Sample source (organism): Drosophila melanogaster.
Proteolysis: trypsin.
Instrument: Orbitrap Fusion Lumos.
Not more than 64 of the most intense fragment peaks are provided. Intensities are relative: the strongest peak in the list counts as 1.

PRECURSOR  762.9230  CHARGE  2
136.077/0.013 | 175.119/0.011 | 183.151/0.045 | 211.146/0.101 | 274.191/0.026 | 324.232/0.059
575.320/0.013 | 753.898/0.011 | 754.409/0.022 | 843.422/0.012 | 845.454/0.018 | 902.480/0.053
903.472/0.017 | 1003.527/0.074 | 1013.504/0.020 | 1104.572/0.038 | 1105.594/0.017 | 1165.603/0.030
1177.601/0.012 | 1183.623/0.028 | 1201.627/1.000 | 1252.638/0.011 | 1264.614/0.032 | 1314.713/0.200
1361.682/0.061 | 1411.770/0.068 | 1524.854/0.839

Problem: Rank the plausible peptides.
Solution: LPLPTTGGNVTAEVR (confidence 99%)

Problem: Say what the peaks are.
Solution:
  175.119 y1
  183.151 a2
  211.146 b2
  274.191 y2
  324.232 b3
  575.320 y5
  754.409 precursor-NH3^2
  845.454 y8
  902.480 y9
  1003.527 y10
  1104.572 y11
  1105.594 b12-NH3
  1183.623 y12-H2O
  1201.627 y12
  1314.713 y13
  1411.770 y14
  1524.854 precursor

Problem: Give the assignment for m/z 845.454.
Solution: Peak m/z 845.454 -> y8: the last 8 residues (GNVTAEVR), charge 1+.

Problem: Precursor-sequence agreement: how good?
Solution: Computed m/z 762.9227, giving +0.5 ppm error.

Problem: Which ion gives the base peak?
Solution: The ion y12 accounts for m/z 1201.627: the last 12 residues (PTTGGNVTAEVR), charge 1+.

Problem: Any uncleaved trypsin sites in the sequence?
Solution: No, none.